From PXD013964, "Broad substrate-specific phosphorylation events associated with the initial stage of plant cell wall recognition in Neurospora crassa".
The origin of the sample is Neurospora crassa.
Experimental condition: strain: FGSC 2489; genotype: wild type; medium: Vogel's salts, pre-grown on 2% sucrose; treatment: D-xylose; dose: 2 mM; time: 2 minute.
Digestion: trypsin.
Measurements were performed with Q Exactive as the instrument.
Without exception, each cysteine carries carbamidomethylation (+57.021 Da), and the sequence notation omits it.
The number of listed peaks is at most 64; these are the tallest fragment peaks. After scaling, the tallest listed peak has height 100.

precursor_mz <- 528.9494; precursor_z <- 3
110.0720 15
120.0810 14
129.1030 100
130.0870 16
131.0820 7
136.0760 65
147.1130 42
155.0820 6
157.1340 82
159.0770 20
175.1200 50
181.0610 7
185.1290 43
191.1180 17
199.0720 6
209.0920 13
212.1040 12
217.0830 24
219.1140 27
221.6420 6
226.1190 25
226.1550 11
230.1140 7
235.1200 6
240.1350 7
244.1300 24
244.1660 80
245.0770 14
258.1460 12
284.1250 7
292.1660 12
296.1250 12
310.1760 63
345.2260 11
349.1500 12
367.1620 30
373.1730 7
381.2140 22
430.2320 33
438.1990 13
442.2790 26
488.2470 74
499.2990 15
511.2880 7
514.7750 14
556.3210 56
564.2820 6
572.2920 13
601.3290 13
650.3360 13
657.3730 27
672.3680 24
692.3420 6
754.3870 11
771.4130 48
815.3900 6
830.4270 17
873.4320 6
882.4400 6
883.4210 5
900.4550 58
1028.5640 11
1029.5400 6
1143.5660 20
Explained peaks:
ion	m/z
a2	157.1340
y9	900.4550
y6	556.3210
y1	175.1200
y8	771.4130
b2	185.1290
y7	657.3730
y4	442.2790
b12	1143.5660
y5	499.2990
y10²⁺	514.7750
y13²⁺	650.3360
b12²⁺	572.2920
TGV internal	258.1460
GGP internal	212.1040
y3	345.2260
y8-NH3	754.3870
y10	1028.5640
ATG internal	230.1140
DKE internal	373.1730
TGV-H2O internal	240.1350
y9-H2O	882.4400
b10	1029.5400
y14-NH3²⁺	692.3420
y4²⁺	221.6420
y9-NH3	883.4210
Best match: LATGVDKENTGGPGIR (confidence 99%)
PTMs: none
Calculated monoisotopic mass: 1583.8267 Da
Precursor mass error: -0.2 ppm
Explained intensity: 39%
Bond coverage: 11 of 15
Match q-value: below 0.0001
Order taken from the database: L1-A2, G4-D6, G14-I15